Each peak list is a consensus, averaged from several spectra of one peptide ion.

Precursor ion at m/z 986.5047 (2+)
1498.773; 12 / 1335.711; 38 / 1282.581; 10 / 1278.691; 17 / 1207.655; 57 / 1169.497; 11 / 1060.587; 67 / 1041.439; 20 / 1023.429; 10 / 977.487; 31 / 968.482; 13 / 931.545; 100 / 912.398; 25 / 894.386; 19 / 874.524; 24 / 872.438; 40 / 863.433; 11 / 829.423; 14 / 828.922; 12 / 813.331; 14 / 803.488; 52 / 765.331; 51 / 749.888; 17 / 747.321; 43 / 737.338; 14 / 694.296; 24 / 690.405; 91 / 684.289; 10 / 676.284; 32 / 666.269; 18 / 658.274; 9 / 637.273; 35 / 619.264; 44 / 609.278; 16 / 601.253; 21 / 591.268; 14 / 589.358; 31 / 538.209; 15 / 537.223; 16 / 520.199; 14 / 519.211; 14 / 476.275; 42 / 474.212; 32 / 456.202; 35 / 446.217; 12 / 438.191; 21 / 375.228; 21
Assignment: EVSGTYGAFEGAITLTSLR
Conf.: confident, 99%
Molecular formula: C87H138N22O30 | Matched intensity: 86% | Residues the ladder does not order: E1-V2, G4-T5, S17-R19
Interpreted peaks:
y3	375.23
y4	476.28
y5	589.36
y6	690.41
y7	803.49
y8	874.52
y9	931.55
y10	1060.59
y11	1207.66
y12	1278.69
y13	1335.71
y14	1498.77
y14++	749.89
y16++	828.92
y17++	872.44
b5	474.21
b6	637.27
b7	694.30
b8	765.33
b9	912.40
b10	1041.44
b12	1169.50
b13	1282.58
y17-H2O++	863.43
b5-H2O	456.20
b6-H2O	619.26
b7-H2O	676.28
b8-H2O	747.32
b9-H2O	894.39
b10-H2O	1023.43
a5	446.22
a6	609.28
a8	737.34
precursor-H2O++	977.49
y16++ isotope	829.42

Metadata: The specimen is from Zea mays. The technique used to fragment the peptides was CID.